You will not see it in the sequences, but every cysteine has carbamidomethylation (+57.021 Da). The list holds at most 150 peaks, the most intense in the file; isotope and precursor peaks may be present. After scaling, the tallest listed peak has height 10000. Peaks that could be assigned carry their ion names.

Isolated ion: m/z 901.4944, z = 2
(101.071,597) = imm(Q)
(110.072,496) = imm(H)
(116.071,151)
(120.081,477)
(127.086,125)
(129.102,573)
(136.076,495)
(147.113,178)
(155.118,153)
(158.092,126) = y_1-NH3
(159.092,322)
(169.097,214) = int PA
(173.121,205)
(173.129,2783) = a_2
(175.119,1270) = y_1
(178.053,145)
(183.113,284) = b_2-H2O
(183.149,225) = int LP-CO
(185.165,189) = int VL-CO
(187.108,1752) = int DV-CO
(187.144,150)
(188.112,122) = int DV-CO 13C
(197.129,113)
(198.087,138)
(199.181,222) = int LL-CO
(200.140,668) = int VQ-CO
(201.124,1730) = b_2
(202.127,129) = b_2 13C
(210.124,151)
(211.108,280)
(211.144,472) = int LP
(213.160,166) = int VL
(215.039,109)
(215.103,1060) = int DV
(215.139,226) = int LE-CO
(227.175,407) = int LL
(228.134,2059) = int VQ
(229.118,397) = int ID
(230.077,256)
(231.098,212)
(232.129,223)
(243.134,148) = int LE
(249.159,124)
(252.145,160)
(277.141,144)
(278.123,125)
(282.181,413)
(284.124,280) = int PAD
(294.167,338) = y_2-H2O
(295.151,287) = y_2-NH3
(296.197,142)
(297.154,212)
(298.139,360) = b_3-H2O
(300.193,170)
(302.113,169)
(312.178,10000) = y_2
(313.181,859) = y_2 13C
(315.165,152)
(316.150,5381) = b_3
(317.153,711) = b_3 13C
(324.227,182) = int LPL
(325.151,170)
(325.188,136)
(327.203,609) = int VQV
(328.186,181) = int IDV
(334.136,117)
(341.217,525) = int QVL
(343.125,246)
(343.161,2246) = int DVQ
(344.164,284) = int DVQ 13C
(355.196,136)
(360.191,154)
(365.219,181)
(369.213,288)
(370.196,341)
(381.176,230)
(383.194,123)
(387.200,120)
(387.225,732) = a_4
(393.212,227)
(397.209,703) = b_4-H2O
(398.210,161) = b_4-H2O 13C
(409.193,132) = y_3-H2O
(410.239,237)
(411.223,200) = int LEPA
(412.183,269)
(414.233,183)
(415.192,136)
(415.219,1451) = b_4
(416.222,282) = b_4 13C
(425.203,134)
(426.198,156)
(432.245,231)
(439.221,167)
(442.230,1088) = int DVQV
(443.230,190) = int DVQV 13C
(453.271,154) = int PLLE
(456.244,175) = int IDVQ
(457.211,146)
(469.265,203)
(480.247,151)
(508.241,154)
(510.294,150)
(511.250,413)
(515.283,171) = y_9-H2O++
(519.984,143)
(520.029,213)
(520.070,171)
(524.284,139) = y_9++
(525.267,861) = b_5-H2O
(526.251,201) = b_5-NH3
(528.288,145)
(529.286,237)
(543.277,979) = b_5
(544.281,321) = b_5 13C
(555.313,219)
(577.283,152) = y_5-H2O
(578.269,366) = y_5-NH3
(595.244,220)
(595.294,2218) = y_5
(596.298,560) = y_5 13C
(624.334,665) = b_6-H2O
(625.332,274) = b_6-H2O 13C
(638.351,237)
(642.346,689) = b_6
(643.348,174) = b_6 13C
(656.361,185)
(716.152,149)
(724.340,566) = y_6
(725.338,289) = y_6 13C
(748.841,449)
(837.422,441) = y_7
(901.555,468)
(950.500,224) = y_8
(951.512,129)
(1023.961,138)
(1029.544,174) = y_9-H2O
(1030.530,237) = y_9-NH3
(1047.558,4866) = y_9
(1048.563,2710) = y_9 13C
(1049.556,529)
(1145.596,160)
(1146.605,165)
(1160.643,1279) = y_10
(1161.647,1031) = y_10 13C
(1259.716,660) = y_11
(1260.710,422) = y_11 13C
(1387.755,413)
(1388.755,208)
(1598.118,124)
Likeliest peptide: SIDVQVLPLLEPADHR
Certainty: very high, 99%
Molecular formula: C80H132N22O25; Error: +0.5 ppm; Backbone bonds with an ion: 12 of 15; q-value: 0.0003; Observed mass: 1800.974 Da

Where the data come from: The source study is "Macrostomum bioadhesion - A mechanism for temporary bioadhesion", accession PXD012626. Biological source: Macrostomum lignano. The study identifies the proteins behind temporary adhesion in the flatworm Macrostomum lignano. Adhesive footprints from intact and tail-amputated worms, deglycosylated tail tissue, and lectin PNA pull-downs with blocked-lectin controls were analysed by LC-MS/MS after digestion with different proteases. The sample: strain: DV1. Digested with trypsin. Run on Q Exactive, fragmented with HCD.